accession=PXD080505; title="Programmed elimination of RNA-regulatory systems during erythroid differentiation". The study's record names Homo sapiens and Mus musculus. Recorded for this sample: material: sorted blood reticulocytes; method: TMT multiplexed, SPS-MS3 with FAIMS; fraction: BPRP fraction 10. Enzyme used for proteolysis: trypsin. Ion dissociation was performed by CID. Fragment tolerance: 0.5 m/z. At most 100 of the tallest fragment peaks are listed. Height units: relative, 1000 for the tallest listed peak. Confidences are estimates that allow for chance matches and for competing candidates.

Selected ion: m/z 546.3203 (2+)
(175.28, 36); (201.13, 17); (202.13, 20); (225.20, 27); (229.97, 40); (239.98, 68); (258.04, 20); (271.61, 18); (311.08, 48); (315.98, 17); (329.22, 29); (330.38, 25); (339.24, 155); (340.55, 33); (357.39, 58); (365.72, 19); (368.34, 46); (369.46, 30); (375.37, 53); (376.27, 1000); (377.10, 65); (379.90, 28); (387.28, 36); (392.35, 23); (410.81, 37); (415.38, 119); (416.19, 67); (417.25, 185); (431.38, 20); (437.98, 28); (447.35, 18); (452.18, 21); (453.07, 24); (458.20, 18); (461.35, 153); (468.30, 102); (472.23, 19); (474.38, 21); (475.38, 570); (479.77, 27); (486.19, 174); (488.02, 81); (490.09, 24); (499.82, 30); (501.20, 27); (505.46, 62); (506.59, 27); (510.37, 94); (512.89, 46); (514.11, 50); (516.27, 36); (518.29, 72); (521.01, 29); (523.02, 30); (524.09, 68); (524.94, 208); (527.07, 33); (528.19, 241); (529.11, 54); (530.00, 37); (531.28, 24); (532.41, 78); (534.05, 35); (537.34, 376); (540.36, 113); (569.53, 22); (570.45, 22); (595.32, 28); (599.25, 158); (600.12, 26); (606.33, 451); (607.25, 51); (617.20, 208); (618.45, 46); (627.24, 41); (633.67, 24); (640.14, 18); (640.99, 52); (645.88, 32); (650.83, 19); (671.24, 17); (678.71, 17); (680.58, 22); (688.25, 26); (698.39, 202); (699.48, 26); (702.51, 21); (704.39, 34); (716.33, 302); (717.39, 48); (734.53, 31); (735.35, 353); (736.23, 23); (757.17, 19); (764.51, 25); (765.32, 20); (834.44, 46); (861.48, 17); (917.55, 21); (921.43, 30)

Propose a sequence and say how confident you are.
VASVEMVK(+229.16), probability 99%

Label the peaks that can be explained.
y1 (376.27) | y2 (475.38) | y3 (606.33) | prec-H2O++ (537.34) | y4 (735.35) | b7 (716.33) | b6 (617.20) | b7-H2O (698.39) | b5 (486.19) | b6-H2O (599.25) | b4-H2O (339.24) | y6++ (461.35) | b5-H2O (468.30) | y1 isotope (377.10) | y3 isotope (607.25) | y5 (834.44) | y6 (921.43) | b6-H2O isotope (600.12) | b7-H2O isotope (699.48) | y4 isotope (736.23)